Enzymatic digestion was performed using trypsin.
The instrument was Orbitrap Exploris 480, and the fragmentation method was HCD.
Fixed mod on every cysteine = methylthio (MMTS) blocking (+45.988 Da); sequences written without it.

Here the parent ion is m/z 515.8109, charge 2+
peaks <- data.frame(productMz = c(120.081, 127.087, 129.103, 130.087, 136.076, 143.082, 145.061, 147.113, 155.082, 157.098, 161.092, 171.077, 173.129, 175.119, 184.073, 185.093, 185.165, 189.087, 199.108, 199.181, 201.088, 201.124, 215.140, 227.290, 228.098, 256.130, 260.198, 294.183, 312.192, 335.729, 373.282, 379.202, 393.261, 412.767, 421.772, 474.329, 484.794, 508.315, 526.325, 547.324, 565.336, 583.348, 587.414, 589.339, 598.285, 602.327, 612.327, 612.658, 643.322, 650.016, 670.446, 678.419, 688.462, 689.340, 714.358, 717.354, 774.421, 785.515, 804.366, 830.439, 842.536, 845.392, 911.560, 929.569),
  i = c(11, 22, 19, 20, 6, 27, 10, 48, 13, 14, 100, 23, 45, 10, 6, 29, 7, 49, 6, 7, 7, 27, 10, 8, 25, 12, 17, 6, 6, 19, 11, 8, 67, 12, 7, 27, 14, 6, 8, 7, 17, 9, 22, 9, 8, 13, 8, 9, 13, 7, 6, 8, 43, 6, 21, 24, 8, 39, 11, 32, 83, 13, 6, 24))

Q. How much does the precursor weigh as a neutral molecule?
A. Evaluating 2 × (m/z − 1.00728) gives 1029.607 Da.

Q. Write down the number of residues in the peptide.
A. Residue count: 10.

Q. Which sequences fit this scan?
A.
- TSGPTLTLIK | 99%

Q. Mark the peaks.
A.
ion	m/z
y1	147.113
y2	260.198
y3	373.282
y4	474.329
y5	587.414
y6	688.462
y7	785.515
y7++	393.261
y8	842.536
y8++	421.772
y9	929.569
b2	189.087
y1-H2O	129.103
y1-NH3	130.087
y6-H2O	670.446
y6-H2O++	335.729
y8-H2O++	412.767
y9-H2O	911.560
b2-H2O	171.077
b3-H2O	228.098
a2	161.092
internal GP-CO	127.087
internal SG	145.061
internal GP	155.082
internal PT	199.108
internal TL	215.140
internal GPT	256.130
internal PTL-H2O	294.183
internal PTL	312.192
internal PTLTL	526.325